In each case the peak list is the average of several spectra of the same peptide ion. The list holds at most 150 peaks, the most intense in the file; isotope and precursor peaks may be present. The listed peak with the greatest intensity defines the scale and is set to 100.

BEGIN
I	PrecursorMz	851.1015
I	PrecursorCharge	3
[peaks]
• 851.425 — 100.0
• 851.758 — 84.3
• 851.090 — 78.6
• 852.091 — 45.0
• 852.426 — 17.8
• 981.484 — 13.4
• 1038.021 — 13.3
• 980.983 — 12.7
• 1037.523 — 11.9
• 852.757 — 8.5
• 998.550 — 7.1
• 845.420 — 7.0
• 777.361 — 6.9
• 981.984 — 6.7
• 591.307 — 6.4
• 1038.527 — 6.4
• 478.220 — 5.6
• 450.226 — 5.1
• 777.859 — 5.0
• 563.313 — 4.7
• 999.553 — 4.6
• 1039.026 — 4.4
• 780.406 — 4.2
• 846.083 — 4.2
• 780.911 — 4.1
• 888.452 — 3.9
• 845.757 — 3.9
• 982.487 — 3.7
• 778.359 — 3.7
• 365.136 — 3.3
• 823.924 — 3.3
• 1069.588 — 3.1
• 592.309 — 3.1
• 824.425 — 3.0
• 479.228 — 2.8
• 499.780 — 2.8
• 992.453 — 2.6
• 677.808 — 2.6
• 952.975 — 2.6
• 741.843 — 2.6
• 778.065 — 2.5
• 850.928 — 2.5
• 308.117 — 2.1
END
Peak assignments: {"998.550": "y9", "499.780": "y9(2+)", "1069.588": "y10", "780.406": "y15(2+)", "823.924": "y16(2+)", "980.983": "y19(2+)", "1037.523": "y20(2+)", "308.117": "b3", "365.136": "b4", "478.220": "b5", "591.307": "b6", "777.361": "b8", "992.453": "b10", "677.808": "b14(2+)", "741.843": "b15(2+)", "450.226": "a5", "563.313": "a6", "845.420": "precursor-17(3+)", "851.090": "precursor(3+)", "479.228": "b5 M+1", "592.309": "b6 M+1", "778.359": "b8 M+1", "780.911": "y15(2+) M+1", "824.425": "y16(2+) M+1", "845.757": "precursor-17(3+) M+1", "846.083": "precursor-17(3+) M+2", "851.425": "precursor(3+) M+1", "851.758": "precursor(3+) M+2", "852.091": "precursor(3+) M+3", "981.484": "y19(2+) M+1", "981.984": "y19(2+) M+2", "982.487": "y19(2+) M+3", "999.553": "y9 M+1", "1038.021": "y20(2+) M+1", "1038.527": "y20(2+) M+2", "1039.026": "y20(2+) M+3"}
Possible peptides:
1. YGSGILGEQSPGHAQAPAVEVQSLR (0.90)
Mods: none | Elemental formula: C110H175N33O37 | Intensity explained: 92% | Bond coverage: 10 of 24 | Residues whose order the peaks leave open: Y1-S3, G7-E8, P11-A14, P17-R25

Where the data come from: The sample analysed here came from Zea mays. The method of fragmentation was CID.